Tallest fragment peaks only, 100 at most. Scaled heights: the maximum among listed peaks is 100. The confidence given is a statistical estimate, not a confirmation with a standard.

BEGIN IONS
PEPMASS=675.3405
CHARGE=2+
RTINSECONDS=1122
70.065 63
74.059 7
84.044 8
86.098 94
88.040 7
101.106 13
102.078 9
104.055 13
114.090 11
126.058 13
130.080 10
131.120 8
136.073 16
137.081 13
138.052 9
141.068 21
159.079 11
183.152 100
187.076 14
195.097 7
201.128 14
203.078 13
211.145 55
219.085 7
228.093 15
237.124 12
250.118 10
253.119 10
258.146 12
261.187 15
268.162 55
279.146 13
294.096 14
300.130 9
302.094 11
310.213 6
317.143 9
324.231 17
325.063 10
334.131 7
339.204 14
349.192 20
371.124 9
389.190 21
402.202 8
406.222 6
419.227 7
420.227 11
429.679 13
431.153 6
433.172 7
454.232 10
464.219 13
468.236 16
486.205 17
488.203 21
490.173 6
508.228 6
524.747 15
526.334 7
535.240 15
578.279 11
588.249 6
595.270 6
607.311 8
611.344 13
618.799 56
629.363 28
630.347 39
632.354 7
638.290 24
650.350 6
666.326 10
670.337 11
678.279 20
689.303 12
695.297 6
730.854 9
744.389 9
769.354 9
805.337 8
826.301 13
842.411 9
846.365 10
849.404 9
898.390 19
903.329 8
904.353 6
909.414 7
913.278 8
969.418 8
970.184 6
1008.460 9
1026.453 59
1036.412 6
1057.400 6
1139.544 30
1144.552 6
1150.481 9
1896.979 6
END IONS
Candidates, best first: {"IPIGAESFADAMK": "confident"}
Modifications: none
Elemental formula: C60H96N14O19S
Precursor mass error: -2.4 ppm
Share of listed intensity explained: 45%
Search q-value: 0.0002
Source protein: Enolase (102655754, A0A7M7LR35)
Location: 171-183
Peptide ends: one end was not made by the enzyme
Order not shown by the fragments: S7-F8, A11-K13
Assigned peaks: 70.07 (imm(P)); 84.04 (imm(E-H2O)); 86.10 (imm(L/I)); 88.04 (imm(D)); 101.11 (imm(K)); 104.06 (imm(M)); 183.15 (a2); 211.15 (b2); 268.16 (internal-PIG); 324.23 (b3); 339.20 (internal-PIGA); 349.19 (y3); 464.22 (y4); 535.24 (y5); 618.80 (y12^2); 650.35 (b7-H2O); 666.33 (parent-H2O^2); 769.35 (y7); 898.39 (y8); 969.42 (y9); 1008.46 (y10-H2O); 1026.45 (y10); 1139.54 (y11)

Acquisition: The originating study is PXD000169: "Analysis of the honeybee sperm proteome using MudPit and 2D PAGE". The sample originates from Apis mellifera. Sample conditions: material: sperm; time: adult male, 2-3 weeks after emergence; method: MudPIT, strong cation exchange then C18, Agilent QTOF. Digestion of the proteins employed trypsin.